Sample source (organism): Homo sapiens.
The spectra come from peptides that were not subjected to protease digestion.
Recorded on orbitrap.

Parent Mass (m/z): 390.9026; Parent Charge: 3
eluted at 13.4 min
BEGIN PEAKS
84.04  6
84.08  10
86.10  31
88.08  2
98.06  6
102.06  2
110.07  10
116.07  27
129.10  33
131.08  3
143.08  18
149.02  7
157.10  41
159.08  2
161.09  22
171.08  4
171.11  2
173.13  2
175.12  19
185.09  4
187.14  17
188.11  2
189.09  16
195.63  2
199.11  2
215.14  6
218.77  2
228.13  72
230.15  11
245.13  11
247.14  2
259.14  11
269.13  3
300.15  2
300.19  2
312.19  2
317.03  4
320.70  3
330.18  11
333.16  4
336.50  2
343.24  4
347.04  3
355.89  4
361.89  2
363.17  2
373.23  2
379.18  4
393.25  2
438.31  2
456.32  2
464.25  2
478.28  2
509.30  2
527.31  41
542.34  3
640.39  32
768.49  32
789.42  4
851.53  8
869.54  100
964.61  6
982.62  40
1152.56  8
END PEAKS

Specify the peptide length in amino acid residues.
Number of residues: 10.

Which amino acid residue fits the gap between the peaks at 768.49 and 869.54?
gap=101.05; residue=threonine (T); residue mass=101.05

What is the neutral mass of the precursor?
M = (m/z − 1.00728) × 3 = 1169.686 Da.

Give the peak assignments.
175.12 y1; 195.63 y3^2; 527.31 y4; 640.39 y5; 320.70 y5^2; 768.49 y6; 869.54 y7; 982.62 y8; 542.34 y9^2; 361.89 y9^3; 189.09 b2; 509.30 y4-18; 851.53 y7-18; 964.61 y8-18; 171.08 b2-18; 161.09 a2; 187.14 internal TI-28; 215.14 internal TI; 230.15 internal TK; 343.24 internal ITK; 456.32 internal ITKI; 84.08 imm(K-17); 86.10 imm(L/I); 110.07 imm(H)

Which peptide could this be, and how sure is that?
STITKIHSKR
Estimated probability: 0.99
Alternative assignments: nothing close